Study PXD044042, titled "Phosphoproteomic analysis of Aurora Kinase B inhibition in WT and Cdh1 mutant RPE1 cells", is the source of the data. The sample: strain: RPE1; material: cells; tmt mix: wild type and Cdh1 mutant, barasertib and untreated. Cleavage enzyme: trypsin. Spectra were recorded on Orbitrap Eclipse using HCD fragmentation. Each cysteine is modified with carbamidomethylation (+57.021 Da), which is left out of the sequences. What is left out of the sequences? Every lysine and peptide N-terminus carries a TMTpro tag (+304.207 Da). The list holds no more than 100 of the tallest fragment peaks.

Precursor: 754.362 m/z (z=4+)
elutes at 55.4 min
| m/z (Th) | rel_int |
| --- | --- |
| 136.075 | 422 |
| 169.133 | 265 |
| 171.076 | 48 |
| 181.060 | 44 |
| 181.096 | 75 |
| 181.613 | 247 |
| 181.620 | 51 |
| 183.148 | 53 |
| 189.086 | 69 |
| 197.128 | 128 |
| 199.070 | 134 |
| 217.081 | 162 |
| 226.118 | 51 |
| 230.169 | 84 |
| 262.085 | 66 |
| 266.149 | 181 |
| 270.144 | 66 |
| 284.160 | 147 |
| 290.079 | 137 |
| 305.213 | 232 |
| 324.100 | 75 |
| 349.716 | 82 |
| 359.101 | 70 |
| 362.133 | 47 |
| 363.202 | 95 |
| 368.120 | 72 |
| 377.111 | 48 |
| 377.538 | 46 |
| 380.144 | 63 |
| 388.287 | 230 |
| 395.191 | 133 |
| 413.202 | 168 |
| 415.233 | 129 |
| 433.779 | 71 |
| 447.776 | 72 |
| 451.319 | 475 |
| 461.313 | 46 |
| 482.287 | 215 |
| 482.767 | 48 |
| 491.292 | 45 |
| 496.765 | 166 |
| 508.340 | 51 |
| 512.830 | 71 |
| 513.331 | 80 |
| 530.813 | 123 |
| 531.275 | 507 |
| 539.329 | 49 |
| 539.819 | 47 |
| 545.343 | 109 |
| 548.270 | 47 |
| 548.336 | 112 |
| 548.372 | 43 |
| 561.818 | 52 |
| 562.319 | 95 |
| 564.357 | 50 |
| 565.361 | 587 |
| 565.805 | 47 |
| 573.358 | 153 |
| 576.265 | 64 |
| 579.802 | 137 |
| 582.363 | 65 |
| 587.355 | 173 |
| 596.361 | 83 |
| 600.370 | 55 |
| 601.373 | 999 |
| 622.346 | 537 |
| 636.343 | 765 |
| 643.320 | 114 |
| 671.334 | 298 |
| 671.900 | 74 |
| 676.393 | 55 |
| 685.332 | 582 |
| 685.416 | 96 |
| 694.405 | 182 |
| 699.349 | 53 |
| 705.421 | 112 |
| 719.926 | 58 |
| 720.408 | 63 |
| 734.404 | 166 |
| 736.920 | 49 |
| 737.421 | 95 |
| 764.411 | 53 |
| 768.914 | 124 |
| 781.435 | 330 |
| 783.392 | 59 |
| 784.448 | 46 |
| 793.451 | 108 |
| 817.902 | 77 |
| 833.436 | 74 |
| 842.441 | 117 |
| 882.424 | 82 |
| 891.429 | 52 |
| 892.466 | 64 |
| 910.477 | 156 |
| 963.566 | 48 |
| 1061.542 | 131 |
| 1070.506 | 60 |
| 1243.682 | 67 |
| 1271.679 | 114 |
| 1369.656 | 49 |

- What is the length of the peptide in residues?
  20 residues in total.

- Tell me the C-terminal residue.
  Lysine, written K.

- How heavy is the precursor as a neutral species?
  The m/z less the proton mass (1.00728), all multiplied by 4, is 3013.419 Da.

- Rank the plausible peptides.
  RAS[+79.9663]PPVS[+79.9663]PIPVSEYCESENK (99%)

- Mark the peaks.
  136.075 imm Y, 169.133 internal-PV-CO, 189.086 internal-SE-CO, 197.128 internal-PV, 199.070 internal-SE-H2O, 217.081 internal-SE, 262.085 internal-CE-CO, 266.149 internal-PVS-H2O, 284.160 internal-PVS, 290.079 internal-CE, 305.213 intact tag, 324.100 internal-YC, 349.716 b4-H3PO4(2+), 359.101 internal-CES-H2O, 362.133 internal-SEY-H2O, 377.111 internal-CES, 380.144 internal-SEY, 413.202 internal-PVSE, 447.776 b6-H3PO4(2+), 451.319 y1, 461.313 b1, 496.765 b6(2+), 531.275 b7-H3PO4(2+), 548.336 y2-NH3, 565.361 y2, 576.265 internal-PVSEY, 579.802 b8-H3PO4(2+), 601.373 b3-H3PO4, 636.343 b9-H3PO4(2+), 676.393 y3-H2O, 685.332 b9(2+), 694.405 y3, 699.349 b3, 734.404 b11-H3PO4(2+), 764.411 y4-NH3, 781.435 y4, 783.392 b11(2+), 817.902 b12-H2O(2+), 842.441 b13-H3PO4(2+), 882.424 b13-H2O(2+), 891.429 b13(2+), 892.466 y5-H2O, 910.477 y5, 1061.542 b7-H3PO4, 1070.506 y6, 1271.679 b9-H3PO4, 1369.656 b9

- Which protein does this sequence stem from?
  Centrosomal protein kizuna (KIZ, Q2M2Z5), residues 315 to 334.